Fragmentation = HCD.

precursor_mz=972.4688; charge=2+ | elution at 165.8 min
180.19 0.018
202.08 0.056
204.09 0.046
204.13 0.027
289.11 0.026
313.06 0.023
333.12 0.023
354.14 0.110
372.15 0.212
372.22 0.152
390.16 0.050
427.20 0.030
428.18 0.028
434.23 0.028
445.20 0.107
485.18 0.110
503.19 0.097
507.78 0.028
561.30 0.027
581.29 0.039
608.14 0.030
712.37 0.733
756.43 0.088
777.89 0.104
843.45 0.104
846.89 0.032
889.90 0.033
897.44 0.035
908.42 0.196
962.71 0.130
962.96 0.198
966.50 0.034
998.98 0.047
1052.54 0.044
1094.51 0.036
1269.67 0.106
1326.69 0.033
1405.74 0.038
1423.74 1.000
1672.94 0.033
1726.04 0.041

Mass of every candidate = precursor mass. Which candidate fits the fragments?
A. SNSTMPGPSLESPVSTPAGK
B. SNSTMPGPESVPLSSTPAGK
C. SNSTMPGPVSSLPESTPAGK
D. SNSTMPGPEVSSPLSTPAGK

It's A: SNSTMPGPSLESPVSTPAGK. Per candidate, the matched b and y ions number 12 for A, 10 for B, 10 for C and 10 for D.

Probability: 99%
Peak annotations:
202.08 b2+
204.13 y2+
289.11 b3+
372.15 b4-H2O+
372.22 y4+
390.16 b4+
503.19 b5-H2O+
581.29 internal PGPSLE
712.37 y15++
756.43 y8+
777.89 y16++
843.45 y9+
1269.67 y13+
1326.69 y14+
1405.74 y15-H2O+
1423.74 y15+